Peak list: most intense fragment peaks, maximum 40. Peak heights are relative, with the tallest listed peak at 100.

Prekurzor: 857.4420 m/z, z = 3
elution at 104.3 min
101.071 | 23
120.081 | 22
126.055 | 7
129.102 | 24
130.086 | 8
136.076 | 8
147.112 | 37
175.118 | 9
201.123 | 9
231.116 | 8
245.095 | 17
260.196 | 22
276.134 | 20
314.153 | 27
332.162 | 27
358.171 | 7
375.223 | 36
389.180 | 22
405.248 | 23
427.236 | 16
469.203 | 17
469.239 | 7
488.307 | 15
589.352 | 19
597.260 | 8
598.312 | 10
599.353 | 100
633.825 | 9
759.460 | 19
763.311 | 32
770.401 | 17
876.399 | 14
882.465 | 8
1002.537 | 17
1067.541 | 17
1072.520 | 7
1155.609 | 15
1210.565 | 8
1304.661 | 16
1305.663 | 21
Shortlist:
1. PPPPPIPAN(deam)GQQASSQNEGLTIDLK - 0.90
Molecular formula: C112H180N30O39; Calculated monoisotopic mass: 2569.3024 Da; Matched intensity: 57%; Bond coverage: 11 of 24; Organism: Homo sapiens; Neutral mass: 2569.304 Da; Residues the ladder does not order: P1-I6, P7-N9, G10-Q11, Q12-A13, S14-Q16, N17-E18, G19-L20
Matched peaks:
101.071 | 23 <Q immonium>
120.081 | 22 <?>
126.055 | 7 <?>
129.102 | 24 <y1-H2O+>
130.086 | 8 <y1-NH3+>
136.076 | 8 <?>
147.112 | 37 <y1+>
175.118 | 9 <?>
201.123 | 9 <?>
231.116 | 8 <?>
245.095 | 17 <?>
260.196 | 22 <y2+>
276.134 | 20 <?>
314.153 | 27 <?>
332.162 | 27 <?>
358.171 | 7 <?>
375.223 | 36 <y3+>
389.180 | 22 <?>
405.248 | 23 <PPPI internal>
427.236 | 16 <?>
469.203 | 17 <PAN(deam)GQ internal>
469.239 | 7 <?>
488.307 | 15 <y4+>
589.352 | 19 <y5+>
597.260 | 8 <PAN(deam)GQQ internal>
598.312 | 10 <?>
599.353 | 100 <b6+>
633.825 | 9 <?>
759.460 | 19 <y7+>
763.311 | 32 <?>
770.401 | 17 <?>
876.399 | 14 <?>
882.465 | 8 <b9+>
1002.537 | 17 <y9+>
1067.541 | 17 <b11+>
1072.520 | 7 <?>
1155.609 | 15 <?>
1210.565 | 8 <?>
1304.661 | 16 <y12+>
1305.663 | 21 <y12+ 13C>

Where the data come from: The analysed material came from Homo sapiens. Sample conditions: method: strong cation exchange fractionation; extract: strong cation exchange peptide fraction; fraction: SCX fraction 2. Fragmentation was carried out by HCD.